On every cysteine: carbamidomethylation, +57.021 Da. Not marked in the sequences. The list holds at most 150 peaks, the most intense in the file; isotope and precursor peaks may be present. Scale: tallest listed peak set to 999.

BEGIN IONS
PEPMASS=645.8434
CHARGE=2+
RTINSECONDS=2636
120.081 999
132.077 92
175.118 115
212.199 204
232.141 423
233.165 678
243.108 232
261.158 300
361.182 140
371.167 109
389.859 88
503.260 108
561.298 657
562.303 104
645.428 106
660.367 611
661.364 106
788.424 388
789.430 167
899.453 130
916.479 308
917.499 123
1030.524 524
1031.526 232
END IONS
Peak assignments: y1 +R = 175.12, y2 +G = 232.14, y3 +E = 361.18, y5 +SL = 561.30, y6 +V = 660.37, y7 +Q = 788.42, y8 +Q = 916.48, y9 +N = 1030.52, b2 +FL = 261.16, b4 +NQ = 503.26, y8-NH3 = 899.45, a2 = 233.17, NQ internal = 243.11, NQQ internal = 371.17, immonium F = 120.08, y5 isotope = 562.30, y6 isotope = 661.36, y7 isotope = 789.43, y9 isotope = 1031.53
Proposed peptide: FLNQQVSLEGR
Estimated probability: 99%
Chemical formula: C56H91N17O18
Error: -0.4 ppm
Backbone bonds with an ion: 8 of 10
Order taken from the database: F1-L2, S7-L8

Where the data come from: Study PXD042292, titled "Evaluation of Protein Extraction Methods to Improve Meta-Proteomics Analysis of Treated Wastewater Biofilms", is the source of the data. Protease used: trypsin. Measurements were performed with Q Exactive HF as the instrument.